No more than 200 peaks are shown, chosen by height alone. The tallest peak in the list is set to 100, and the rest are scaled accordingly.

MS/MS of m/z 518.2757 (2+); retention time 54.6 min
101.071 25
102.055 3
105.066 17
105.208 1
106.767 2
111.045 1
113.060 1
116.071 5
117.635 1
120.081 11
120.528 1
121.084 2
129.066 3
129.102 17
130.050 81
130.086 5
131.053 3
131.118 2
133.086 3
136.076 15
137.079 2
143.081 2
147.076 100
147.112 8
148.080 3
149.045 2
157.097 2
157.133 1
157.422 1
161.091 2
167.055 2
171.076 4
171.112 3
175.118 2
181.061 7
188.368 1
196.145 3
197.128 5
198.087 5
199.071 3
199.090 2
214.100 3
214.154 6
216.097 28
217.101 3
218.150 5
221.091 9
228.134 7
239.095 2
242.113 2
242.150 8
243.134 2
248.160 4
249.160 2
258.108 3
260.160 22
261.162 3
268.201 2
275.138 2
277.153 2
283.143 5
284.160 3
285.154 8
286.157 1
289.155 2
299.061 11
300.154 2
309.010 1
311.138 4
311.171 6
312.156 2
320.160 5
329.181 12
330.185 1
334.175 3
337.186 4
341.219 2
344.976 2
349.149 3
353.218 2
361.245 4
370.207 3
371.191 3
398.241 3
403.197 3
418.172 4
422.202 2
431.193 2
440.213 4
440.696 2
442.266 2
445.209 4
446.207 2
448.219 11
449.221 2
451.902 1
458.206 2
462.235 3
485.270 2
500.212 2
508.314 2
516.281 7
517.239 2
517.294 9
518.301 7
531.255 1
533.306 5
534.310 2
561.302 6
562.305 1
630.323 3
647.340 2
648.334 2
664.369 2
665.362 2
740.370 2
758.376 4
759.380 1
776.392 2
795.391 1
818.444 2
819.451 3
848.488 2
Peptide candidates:
* YGVQLSQIQ - 99%
Chemical formula: C46H74N12O15
Calculated monoisotopic mass: 1034.5397 Da
Intensity explained: 62%
Backbone bonds with an ion: 7 of 8
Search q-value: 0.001
Residues whose order the peaks leave open: Y1-G2
Peak identities:
| m/z | ion |
|---|---|
| 101.071 | imm Q |
| 129.066 | y1-18 |
| 129.102 | int. GV-28 |
| 130.050 | y1-17 |
| 131.053 | y1-17 M+1 |
| 136.076 | imm Y |
| 137.079 | imm Y M+1 |
| 147.076 | y1 |
| 148.080 | y1 M+1 |
| 157.097 | int. GV |
| 198.087 | int. SQ-18 |
| 199.090 | int. SQ-18 M+1 |
| 216.097 | int. SQ |
| 217.101 | int. SQ M+1 |
| 221.091 | b2 |
| 228.134 | int. VQ |
| 242.150 | y2-18 |
| 243.134 | y2-17 |
| 260.160 | y2 |
| 261.162 | y2 M+1 |
| 285.154 | int. GVQ |
| 286.157 | int. GVQ M+1 |
| 311.171 | int. QLS-18 |
| 320.160 | b3 |
| 329.181 | int. QLS |
| 330.185 | int. QLS M+1 |
| 341.219 | int. VQL |
| 370.207 | y3-18 |
| 371.191 | y3-17 |
| 398.241 | int. GVQL |
| 431.193 | b4-17 |
| 442.266 | int. LSQI |
| 448.219 | b4 |
| 449.221 | b4 M+1 |
| 533.306 | a5 |
| 534.310 | a5 M+1 |
| 561.302 | b5 |
| 562.305 | b5 M+1 |
| 630.323 | b6-18 |
| 648.334 | b6 |
| 758.376 | b7-18 |
| 759.380 | b7-18 M+1 |
| 776.392 | b7 |

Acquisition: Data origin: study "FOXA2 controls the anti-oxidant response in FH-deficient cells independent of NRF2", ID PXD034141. Sample origin: Mus musculus. Sample conditions: strain: Fh1fl/fl cell line; material: cells; genotype: wild type (Fh1 floxed); time: 48 hours culture; extract: RIME immunoprecipitation, on-bead tryptic digest. The protease used was trypsin. MS2 spectra: HCD, acquired on Q Exactive HF.